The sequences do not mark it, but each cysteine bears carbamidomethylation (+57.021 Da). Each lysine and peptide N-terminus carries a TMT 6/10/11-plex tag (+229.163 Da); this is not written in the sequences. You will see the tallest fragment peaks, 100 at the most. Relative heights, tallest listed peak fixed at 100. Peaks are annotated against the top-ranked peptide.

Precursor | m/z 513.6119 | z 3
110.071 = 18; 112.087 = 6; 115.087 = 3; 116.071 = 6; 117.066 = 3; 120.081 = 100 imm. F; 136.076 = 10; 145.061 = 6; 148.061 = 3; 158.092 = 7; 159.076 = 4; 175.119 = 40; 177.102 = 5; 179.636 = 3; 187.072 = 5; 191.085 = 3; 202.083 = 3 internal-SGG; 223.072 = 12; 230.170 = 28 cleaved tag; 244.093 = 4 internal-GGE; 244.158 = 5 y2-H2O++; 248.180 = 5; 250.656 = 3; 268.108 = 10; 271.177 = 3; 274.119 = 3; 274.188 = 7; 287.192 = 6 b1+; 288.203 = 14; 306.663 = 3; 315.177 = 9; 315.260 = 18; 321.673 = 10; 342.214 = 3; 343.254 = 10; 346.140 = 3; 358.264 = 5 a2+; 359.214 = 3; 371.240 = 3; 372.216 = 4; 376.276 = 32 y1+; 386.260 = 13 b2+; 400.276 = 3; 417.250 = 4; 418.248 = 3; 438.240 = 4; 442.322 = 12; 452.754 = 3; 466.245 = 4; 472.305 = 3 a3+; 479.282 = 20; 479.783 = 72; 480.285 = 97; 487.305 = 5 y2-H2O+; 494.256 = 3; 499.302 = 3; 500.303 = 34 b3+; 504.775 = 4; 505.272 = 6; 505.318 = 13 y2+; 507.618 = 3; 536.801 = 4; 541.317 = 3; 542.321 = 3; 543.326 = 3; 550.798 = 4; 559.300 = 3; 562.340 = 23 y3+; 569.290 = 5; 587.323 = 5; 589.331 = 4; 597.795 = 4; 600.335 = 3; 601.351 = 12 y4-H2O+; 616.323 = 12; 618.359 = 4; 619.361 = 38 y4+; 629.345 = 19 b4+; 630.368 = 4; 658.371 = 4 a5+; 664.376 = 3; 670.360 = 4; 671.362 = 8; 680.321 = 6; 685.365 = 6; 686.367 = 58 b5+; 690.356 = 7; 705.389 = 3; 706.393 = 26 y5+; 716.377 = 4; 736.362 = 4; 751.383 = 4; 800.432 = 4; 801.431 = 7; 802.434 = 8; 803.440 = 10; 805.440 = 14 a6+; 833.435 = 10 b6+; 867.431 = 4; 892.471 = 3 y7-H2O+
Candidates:
* GVNEGFSGGEK (near certain, 99%)
Elemental formula: C61[13C]8H109N15[15N]2O22
Monoisotopic mass: 1537.8142 Da
Error: -0.2 ppm
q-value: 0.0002
Protein: Iron-regulated ABC transporter ATPase subunit SufC (Synpcc7942_1736, Q31MF3)
Protein positions: 149-159
Species: Synechococcus elongatus
Measured neutral mass: 1537.814 Da

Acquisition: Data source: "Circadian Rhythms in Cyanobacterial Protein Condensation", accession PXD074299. Sample from Synechococcus elongatus PCC 7942 = FACHB-805. Sample conditions: strain: PCC 7942; time: dawn; extract: soluble supernatant fraction. Enzyme used for proteolysis: trypsin. Recorded with HCD fragmentation (instrument: Orbitrap Fusion Lumos).